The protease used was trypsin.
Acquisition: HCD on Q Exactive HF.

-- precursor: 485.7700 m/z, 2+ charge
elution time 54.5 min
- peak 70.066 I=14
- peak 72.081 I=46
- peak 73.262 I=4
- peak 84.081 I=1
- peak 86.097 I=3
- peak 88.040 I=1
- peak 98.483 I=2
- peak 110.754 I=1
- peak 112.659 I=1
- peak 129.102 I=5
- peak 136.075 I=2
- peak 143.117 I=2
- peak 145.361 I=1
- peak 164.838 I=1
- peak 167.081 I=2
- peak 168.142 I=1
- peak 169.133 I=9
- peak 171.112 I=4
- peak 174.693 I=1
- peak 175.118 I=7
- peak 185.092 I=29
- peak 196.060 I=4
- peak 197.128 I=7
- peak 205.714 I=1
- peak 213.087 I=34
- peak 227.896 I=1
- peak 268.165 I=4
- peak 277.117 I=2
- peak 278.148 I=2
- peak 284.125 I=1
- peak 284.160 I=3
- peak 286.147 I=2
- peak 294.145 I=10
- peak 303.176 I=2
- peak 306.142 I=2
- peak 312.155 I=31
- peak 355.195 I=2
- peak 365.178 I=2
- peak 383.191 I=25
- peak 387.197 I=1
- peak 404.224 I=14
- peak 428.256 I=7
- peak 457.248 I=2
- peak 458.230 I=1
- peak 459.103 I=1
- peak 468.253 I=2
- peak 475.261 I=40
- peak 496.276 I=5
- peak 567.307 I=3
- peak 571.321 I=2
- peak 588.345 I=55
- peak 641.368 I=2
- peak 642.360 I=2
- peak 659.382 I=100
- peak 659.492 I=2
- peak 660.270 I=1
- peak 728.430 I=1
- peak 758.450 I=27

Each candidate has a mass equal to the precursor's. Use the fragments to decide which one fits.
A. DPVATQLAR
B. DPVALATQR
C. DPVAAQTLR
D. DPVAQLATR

Answer: B
Matching b and y ions: 8 for A, 13 for B, 8 for C and 8 for D.

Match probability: 0.99
Peak assignments:
* 70.066 = Imm-P
* 72.081 = Imm-V
* 86.097 = Imm-L/I
* 88.040 = a1
* 143.117 = int. VA-CO
* 169.133 = int. PV-CO
* 171.112 = int. VA
* 175.118 = y1
* 185.092 = a2
* 197.128 = int. PV
* 213.087 = b2
* 268.165 = int. PVA
* 284.160 = a3
* 286.147 = y2-NH3
* 294.145 = b3-H2O
* 303.176 = y2
* 312.155 = b3
* 355.195 = a4
* 365.178 = b4-H2O
* 383.191 = b4
* 387.197 = y3-NH3
* 404.224 = y3
* 428.256 = y8^2
* 457.248 = y4-H2O
* 458.230 = y4-NH3
* 475.261 = y4
* 496.276 = b5
* 567.307 = b6
* 571.321 = y5-NH3
* 588.345 = y5
* 641.368 = y6-H2O
* 642.360 = y6-NH3
* 659.382 = y6
* 758.450 = y7